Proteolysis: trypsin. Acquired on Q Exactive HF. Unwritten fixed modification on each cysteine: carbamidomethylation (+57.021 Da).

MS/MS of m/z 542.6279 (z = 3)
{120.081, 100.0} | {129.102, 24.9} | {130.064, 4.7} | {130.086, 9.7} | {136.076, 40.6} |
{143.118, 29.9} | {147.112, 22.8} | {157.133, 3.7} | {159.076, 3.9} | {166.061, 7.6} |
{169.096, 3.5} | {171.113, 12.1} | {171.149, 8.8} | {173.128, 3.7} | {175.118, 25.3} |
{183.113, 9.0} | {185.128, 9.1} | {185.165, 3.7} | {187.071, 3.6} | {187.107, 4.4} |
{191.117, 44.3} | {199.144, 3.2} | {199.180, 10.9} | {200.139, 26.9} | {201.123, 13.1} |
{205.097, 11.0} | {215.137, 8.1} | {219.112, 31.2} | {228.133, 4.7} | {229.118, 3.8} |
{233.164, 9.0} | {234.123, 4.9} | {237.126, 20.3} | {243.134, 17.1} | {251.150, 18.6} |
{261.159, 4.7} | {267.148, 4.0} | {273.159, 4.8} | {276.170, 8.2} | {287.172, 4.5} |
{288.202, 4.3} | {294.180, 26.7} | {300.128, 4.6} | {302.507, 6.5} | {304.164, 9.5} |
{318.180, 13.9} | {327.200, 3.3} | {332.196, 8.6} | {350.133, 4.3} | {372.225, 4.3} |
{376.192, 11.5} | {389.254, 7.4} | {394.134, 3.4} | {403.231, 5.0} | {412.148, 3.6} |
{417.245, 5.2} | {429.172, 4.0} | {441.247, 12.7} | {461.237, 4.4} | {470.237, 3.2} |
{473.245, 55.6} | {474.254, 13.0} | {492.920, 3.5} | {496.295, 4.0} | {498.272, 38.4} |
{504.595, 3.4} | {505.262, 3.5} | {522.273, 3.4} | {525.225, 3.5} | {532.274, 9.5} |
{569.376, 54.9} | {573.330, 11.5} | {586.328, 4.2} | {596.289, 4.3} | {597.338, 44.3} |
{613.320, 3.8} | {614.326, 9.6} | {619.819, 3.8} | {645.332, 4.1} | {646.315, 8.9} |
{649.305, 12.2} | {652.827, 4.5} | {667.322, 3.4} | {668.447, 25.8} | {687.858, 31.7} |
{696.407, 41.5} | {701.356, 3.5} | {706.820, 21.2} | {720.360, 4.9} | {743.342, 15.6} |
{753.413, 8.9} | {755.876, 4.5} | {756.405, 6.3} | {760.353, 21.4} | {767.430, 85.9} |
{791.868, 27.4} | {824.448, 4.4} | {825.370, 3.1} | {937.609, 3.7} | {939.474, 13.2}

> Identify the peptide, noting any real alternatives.
AFIEANNVAVVGFFK (prob. 99%)

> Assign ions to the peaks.
y1+: 147.11
y2+: 294.18
y3+: 441.25
y4+: 498.27
y5+: 597.34
y6+: 696.41
b2+: 219.11
b3+: 332.20
b4+: 461.24
b5+: 532.27
b6+: 646.32
b7+: 760.35
y1-H2O+: 129.10
y1-NH3+: 130.09
y2-H2O+: 276.17
b7-NH3+: 743.34
a2+: 191.12
ANN internal: 300.13
VGF internal: 304.16
AVVG internal: 327.20
VVGF internal: 403.23
EANN internal: 429.17
imm(F): 120.08

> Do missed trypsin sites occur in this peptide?
No, none.

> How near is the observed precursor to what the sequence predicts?
Against the calculated m/z of 542.6277, the error is +0.3 ppm.